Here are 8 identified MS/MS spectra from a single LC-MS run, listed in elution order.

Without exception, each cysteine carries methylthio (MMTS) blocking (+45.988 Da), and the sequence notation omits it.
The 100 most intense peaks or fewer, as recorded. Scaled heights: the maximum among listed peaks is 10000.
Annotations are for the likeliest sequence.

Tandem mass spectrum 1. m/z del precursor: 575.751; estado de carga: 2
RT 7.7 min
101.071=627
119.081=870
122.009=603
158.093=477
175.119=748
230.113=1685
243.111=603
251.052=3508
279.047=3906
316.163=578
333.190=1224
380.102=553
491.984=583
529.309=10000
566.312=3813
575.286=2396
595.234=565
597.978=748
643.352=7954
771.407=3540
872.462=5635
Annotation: 101.071 is Imm-Q | 122.009 is a1 | 158.093 is y1-17 | 175.119 is y1 | 230.113 is internal-TQ | 243.111 is internal-QN | 251.052 is a2 | 279.047 is b2 | 316.163 is y3-17 | 333.190 is y3 | 529.309 is y5 | 643.352 is y6 | 771.407 is y7 | 872.462 is y8
Proposed sequence: CETQNPVSAR (99%)
Chemical formula: C44H75N15O17S2; Theoretical neutral mass: 1149.4907 Da; Bond coverage: 6 of 9; Precursor neutral mass: 1149.487 Da

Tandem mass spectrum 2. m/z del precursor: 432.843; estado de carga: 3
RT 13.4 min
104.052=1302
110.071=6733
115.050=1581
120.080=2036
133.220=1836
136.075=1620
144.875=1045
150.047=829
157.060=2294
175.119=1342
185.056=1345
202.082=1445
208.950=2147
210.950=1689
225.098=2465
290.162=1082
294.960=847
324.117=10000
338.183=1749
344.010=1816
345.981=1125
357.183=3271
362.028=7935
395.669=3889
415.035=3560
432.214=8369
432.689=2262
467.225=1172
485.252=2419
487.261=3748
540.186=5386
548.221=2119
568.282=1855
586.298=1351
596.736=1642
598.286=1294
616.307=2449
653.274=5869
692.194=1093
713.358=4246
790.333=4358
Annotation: 104.052 is Imm-M | 110.071 is Imm-H | 175.119 is y1 | 185.056 is b2-17 | 202.082 is b2 | 324.117 is y2 | 395.669 is y6(2+) | 467.225 is internal-HITD | 540.186 is y4 | 548.221 is y9(2+) | 596.736 is y10-17(2+) | 653.274 is y5 | 790.333 is y6
Proposed sequence: SNSSMHITDCR (99%)
Chemical formula: C48H81N17O19S3; Theoretical neutral mass: 1295.5057 Da; Bond coverage: 6 of 10; Precursor neutral mass: 1295.507 Da

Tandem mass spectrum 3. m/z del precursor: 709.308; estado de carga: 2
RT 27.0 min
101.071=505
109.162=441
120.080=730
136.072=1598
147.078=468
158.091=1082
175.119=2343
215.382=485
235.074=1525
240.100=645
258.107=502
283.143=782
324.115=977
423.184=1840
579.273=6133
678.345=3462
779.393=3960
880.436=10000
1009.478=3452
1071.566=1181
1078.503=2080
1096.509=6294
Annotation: 147.078 is a2 | 158.091 is y1-17 | 175.119 is y1 | 235.074 is internal-SM(+15.99) | 258.107 is b3-64 | 324.115 is y2 | 423.184 is y3 | 579.273 is y5 | 678.345 is y6 | 779.393 is y7 | 880.436 is y8 | 1009.478 is y9 | 1078.503 is y10-18 | 1096.509 is y10
Proposed sequence: SSM(+15.99)SETTVGVVCR (99%)
Chemical formula: C54H96N16O22S3; Theoretical neutral mass: 1416.6047 Da; Bond coverage: 9 of 12; Precursor neutral mass: 1416.601 Da

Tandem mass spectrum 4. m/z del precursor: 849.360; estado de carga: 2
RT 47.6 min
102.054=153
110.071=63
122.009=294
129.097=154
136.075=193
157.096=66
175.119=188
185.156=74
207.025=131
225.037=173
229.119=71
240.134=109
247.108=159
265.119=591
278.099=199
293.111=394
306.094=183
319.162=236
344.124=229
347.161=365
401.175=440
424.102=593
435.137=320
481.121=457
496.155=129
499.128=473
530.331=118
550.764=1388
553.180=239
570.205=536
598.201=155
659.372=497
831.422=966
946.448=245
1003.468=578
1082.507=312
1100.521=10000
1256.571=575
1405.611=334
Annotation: 102.054 is a1 | 136.075 is Imm-Y | 157.096 is internal-GV | 175.119 is y1 | 207.025 is internal-CG | 265.119 is a2 | 293.111 is b2 | 306.094 is internal-CGV | 424.102 is b3-18 | 481.121 is b4-18 | 499.128 is b4 | 530.331 is y4 | 550.764 is y10(2+) | 570.205 is a5 | 598.201 is b5 | 659.372 is y5 | 831.422 is y7 | 946.448 is y8 | 1003.468 is y9 | 1082.507 is y10-18 | 1100.521 is y10 | 1405.611 is y13
Proposed sequence: EYCGVPGDGDEELLR (99%)
Chemical formula: C70H108N18O27S2; Theoretical neutral mass: 1696.7073 Da; Bond coverage: 9 of 14; Precursor neutral mass: 1696.705 Da

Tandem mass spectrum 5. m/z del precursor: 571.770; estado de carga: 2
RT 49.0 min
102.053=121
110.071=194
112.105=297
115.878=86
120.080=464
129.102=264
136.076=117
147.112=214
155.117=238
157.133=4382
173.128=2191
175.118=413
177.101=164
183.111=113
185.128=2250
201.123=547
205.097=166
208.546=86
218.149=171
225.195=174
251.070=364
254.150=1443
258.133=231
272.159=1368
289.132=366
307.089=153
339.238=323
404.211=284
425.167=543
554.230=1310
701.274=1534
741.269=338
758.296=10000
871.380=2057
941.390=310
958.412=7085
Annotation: 120.080 is Imm-F | 157.133 is a2 | 173.128 is internal-LS-28 | 175.118 is y1 | 177.101 is internal-GF-28 | 183.111 is internal-LS-18 | 185.128 is b2 | 201.123 is internal-LS | 205.097 is internal-GF | 254.150 is b3-18 | 272.159 is b3 | 307.089 is y2-17 | 425.167 is y3 | 701.274 is y5 | 741.269 is y6-17 | 758.296 is y6 | 871.380 is y7 | 941.390 is y8-17 | 958.412 is y8
Proposed sequence: ALSIGFETCR (99%)
Chemical formula: C48H79N13O15S2; Theoretical neutral mass: 1141.5260 Da; Bond coverage: 6 of 9; Precursor neutral mass: 1141.525 Da

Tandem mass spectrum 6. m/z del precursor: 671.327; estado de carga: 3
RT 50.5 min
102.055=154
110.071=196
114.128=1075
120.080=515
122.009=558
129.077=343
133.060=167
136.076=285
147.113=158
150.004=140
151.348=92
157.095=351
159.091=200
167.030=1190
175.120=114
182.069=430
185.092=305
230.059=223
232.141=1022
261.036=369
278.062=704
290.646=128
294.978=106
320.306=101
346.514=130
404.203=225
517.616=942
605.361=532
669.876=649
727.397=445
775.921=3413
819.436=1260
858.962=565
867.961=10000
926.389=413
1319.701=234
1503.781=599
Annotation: 102.055 is Imm-E | 122.009 is a1 | 175.120 is y1 | 185.092 is internal-PS | 232.141 is y2 | 261.036 is b2-17 | 278.062 is b2 | 605.361 is y11(2+) | 727.397 is y13(2+) | 775.921 is y14(2+) | 819.436 is y15(2+) | 858.962 is y16-18(2+) | 867.961 is y16(2+)
Proposed sequence: CQPSPDEARPLQALLDGR (90%)
Chemical formula: C83H138N26O28S2; Theoretical neutral mass: 2010.9615 Da; Bond coverage: 7 of 17; Precursor neutral mass: 2010.959 Da

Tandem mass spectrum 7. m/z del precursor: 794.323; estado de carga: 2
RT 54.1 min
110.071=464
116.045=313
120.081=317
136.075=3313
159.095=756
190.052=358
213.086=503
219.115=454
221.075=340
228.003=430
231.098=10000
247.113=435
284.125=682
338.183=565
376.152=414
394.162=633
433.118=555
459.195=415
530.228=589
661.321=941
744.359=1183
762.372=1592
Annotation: 136.075 is Imm-Y | 213.086 is y2-18 | 219.115 is a2 | 231.098 is y2 | 247.113 is b2 | 284.125 is internal-PDA | 376.152 is b3 | 394.162 is y3 | 433.118 is internal-PDAC | 459.195 is b4-18 | 530.228 is b5-18 | 661.321 is b6 | 744.359 is b7-18 | 762.372 is b7
Proposed sequence: M(+15.99)VETALTPDACYPD (90%)
Chemical formula: C66H102N14O25S3; Theoretical neutral mass: 1586.6303 Da; Bond coverage: 6 of 13; Precursor neutral mass: 1586.631 Da

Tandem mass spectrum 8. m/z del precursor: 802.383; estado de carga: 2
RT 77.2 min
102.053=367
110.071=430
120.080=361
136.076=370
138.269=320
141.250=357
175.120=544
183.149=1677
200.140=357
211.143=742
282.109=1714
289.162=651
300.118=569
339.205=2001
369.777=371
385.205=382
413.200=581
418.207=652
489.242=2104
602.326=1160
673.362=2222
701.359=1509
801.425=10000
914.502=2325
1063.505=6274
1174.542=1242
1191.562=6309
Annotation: 175.120 is y1 | 183.149 is internal-PI-28 | 211.143 is internal-PI | 282.109 is b3-18 | 289.162 is y2 | 300.118 is b3 | 339.205 is internal-PIQ | 413.200 is b4 | 418.207 is y3 | 489.242 is y4 | 602.326 is y5 | 673.362 is y6 | 701.359 is y12(2+) | 914.502 is y8 | 1063.505 is y9 | 1174.542 is y10-17 | 1191.562 is y10
Proposed sequence: DSPIQCIQAIAENR (99%)
Chemical formula: C65H110N20O23S2; Theoretical neutral mass: 1602.7494 Da; Bond coverage: 11 of 13; Precursor neutral mass: 1602.751 Da

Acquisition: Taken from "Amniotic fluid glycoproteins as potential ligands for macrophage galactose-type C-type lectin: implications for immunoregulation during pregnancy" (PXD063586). Derived from Homo sapiens. Protease used: trypsin. For these measurements the instrument was Orbitrap Exploris 480.